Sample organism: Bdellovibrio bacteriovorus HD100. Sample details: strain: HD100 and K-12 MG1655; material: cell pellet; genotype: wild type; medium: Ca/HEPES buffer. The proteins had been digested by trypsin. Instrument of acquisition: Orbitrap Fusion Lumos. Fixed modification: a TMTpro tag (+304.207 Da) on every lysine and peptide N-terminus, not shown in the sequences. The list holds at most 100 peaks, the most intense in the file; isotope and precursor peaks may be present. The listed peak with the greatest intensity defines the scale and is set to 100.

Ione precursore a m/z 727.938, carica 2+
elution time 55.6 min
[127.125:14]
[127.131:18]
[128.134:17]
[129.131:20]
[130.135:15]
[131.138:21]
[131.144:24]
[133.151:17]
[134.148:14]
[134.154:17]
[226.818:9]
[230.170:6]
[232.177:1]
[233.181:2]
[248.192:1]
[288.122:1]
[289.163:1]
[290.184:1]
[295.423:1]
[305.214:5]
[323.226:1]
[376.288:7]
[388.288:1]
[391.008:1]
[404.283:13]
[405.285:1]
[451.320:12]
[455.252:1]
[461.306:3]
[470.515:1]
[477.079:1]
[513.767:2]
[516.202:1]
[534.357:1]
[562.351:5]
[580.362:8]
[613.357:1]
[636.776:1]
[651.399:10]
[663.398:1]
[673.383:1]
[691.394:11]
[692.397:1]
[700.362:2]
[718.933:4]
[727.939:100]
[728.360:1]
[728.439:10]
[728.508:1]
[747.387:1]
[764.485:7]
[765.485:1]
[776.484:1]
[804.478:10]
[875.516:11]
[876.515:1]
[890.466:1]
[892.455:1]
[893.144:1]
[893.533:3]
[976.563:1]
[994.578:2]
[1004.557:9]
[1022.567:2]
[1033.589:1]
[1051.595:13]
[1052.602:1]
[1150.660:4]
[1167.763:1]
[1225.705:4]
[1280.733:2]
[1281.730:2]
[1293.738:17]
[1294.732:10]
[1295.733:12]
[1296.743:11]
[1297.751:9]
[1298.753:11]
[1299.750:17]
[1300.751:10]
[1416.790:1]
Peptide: VGTELAEK
Match probability: 0.99
Alternatives: none found
PTMs: only the fixed ones | Chemical formula: C52[13C]14H113N11[15N]4O20 | Share of listed intensity explained: 74% | Bond coverage: 7 of 7 | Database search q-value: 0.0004 | Source protein: Glucose-6-phosphate isomerase (pgi, Q6MPU9) | Residues: 53-60 | Precursor neutral mass: 1453.861 Da | Order not shown by the fragments: none
Assigned peaks: y1 at 451.320; y2 at 580.362; y3 at 651.399; y4 at 764.485; y5 at 893.533; y6 at 994.578; y7 at 1051.595; b1 at 404.283; b2 at 461.306; b3 at 562.351; b4 at 691.394; b5 at 804.478; b6 at 875.516; b7 at 1004.557; y6-H2O at 976.563; y7-H2O at 1033.589; b4-H2O at 673.383; a1 at 376.288; a3 at 534.357; a4 at 663.398; a5 at 776.484; p-H2O++ at 718.933; p++ at 727.939; whole tag at 305.214; reporter ion at 127.125; reporter ion at 127.131; reporter ion at 128.134; reporter ion at 129.131; reporter ion at 130.135; reporter ion at 131.138; reporter ion at 131.144; reporter ion at 133.151; reporter ion at 134.148; reporter ion at 134.154; b1 isotope at 405.285; b4 isotope at 692.397; p++ isotope at 728.439; y4 isotope at 765.485; b6 isotope at 876.515; y7 isotope at 1052.602